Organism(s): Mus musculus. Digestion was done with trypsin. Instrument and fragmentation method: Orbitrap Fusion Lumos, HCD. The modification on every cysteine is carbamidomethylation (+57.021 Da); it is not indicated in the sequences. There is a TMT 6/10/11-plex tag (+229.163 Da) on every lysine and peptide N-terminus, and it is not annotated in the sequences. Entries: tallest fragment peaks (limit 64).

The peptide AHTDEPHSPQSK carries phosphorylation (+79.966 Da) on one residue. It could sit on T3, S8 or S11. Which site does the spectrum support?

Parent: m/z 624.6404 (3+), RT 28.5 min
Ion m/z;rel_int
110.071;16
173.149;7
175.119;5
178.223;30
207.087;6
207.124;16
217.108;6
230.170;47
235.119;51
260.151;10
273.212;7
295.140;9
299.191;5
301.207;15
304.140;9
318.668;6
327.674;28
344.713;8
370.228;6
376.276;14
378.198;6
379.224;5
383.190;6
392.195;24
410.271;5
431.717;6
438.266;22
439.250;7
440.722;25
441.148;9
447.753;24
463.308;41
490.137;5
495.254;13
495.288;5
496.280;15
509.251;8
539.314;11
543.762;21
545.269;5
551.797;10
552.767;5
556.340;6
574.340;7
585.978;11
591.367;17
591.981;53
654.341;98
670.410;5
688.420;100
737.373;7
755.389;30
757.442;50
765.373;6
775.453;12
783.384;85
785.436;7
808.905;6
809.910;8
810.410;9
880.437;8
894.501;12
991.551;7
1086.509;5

site: S8 | peptide: AHTDEPHS[Phospho]PQSK. ion(s): y2 at 463.308, y3 at 591.367 and y4 at 688.420 | fits: S8 | does not fit: S11. The fragment evidence, b4^2 at 327.674, b4 at 654.341 and b5 at 783.384, agrees with S8 but not with T3.

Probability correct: 0.99
Interpreted peaks: {"y4": 688.42, "b4": 654.34, "b5": 783.38, "precursor-H3PO4^3": 591.98, "internal PH": 235.12, "y5-H3PO4": 757.44, "tag ion": 230.17, "y2": 463.31, "a5": 755.39, "b4^2": 327.67, "b6^2": 440.72, "y6-H3PO4^2": 447.75, "b5^2": 392.20, "b2": 438.27, "b8-H3PO4^2": 543.76, "y3": 591.37, "Imm-H": 110.07, "internal PH-CO": 207.12, "b1": 301.21, "y7-H3PO4^2": 496.28, "y1": 376.28, "y6-H3PO4": 894.50, "b3": 539.31, "b6": 880.44, "b7^2": 509.25, "y4^2": 344.71, "a1": 273.21, "y3-NH3": 574.34, "y11-H3PO4^2": 737.37, "y7-H3PO4": 991.55, "b5-H2O": 765.37, "b5-H2O^2": 383.19, "b6-H2O^2": 431.72, "b4-H2O^2": 318.67, "y4-H2O": 670.41, "a2": 410.27, "y7^2": 545.27, "y5-H3PO4^2": 379.22, "b8-H3PO4": 1086.51}